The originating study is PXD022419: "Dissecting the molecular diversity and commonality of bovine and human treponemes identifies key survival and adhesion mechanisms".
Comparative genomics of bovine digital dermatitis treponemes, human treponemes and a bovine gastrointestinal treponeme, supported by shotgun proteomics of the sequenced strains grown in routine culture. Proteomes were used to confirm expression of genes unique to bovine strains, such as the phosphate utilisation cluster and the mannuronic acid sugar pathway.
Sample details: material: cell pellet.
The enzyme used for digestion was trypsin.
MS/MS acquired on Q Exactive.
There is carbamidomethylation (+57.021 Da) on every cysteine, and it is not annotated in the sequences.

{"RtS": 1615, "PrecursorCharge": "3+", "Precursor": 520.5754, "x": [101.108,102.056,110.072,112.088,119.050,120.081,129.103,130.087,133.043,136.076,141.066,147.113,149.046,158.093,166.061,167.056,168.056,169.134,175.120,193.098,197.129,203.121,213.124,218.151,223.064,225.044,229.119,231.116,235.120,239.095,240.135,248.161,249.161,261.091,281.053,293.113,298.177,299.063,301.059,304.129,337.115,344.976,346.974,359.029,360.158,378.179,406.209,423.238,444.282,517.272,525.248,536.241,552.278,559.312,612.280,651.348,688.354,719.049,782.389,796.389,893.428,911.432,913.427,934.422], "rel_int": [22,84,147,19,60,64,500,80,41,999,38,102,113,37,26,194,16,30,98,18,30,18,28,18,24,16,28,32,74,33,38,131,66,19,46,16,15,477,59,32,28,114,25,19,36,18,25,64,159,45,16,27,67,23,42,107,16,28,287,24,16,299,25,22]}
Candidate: YLDPHNAHSFCAK
Probability: 0.99
Calculated monoisotopic mass: 1558.6987 Da
Mass error: +3.6 ppm
Intensity explained: 40%
Backbone bonds with an ion: 7 of 12
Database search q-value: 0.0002
Source protein: Leucine--tRNA ligase (leuS, A0AA87NR26)
Residues the ladder does not order: Y1-P4, N6-H8
Fragment matches: 101.108 is imm. K, 110.072 is imm. H, 120.081 is imm. F, 129.103 is y1-H2O, 130.087 is y1-NH3, 133.043 is imm. C(cam), 136.076 is imm. Y, 147.113 is y1, 218.151 is y2, 249.161 is a2, 378.179 is y3, 525.248 is y4, 536.241 is y9 2+, 612.280 is y5, 934.422 is y8